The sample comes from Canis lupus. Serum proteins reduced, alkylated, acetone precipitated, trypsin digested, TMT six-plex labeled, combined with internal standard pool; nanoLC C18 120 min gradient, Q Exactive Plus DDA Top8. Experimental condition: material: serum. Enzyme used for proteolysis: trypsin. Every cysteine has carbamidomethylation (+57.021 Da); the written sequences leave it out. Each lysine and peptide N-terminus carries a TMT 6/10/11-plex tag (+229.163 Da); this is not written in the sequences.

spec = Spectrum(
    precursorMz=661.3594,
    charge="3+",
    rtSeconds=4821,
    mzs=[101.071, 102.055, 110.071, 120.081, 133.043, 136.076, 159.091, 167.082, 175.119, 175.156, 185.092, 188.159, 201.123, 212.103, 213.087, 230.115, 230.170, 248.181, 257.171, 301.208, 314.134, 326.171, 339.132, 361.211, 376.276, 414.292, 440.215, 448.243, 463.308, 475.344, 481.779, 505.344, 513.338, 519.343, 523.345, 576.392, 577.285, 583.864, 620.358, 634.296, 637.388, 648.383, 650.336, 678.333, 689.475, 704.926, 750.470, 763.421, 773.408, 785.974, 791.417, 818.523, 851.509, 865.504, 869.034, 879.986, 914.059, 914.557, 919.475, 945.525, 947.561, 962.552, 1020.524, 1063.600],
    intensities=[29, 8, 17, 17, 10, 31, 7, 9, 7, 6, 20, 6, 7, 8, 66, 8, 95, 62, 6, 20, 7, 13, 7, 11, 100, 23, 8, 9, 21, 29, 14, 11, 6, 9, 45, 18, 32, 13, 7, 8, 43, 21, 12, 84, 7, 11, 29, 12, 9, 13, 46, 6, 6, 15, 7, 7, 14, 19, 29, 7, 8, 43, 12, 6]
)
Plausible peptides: {"MSETIQTPDLNFK": "99%"}
Modified residues: only the fixed ones | Calculated mass: 1981.0596 Da | Intensity explained: 65% | Species: Canis lupus | Observed mass: 1981.056 Da
Peak labels: imm. Q = 101.071; imm. E = 102.055; imm. F = 120.081; internal-PD-CO = 185.092; internal-QT-H2O = 212.103; internal-PD = 213.087; internal-QT = 230.115; cleaved tag = 230.170; internal-TPD = 314.134; internal-PDL = 326.171; b1 = 361.211; y1 = 376.276; internal-PDLN = 440.215; b2 = 448.243; y6^2 = 481.779; y2 = 523.345; b3 = 577.285; y3-NH3 = 620.358; y3 = 637.388; a4 = 650.336; b4 = 678.333; y4 = 750.470; a5 = 763.421; b5-H2O = 773.408; b5 = 791.417; y5 = 865.504; b6 = 919.475; y6-NH3 = 945.525; y6 = 962.552; b7 = 1020.524; y7 = 1063.600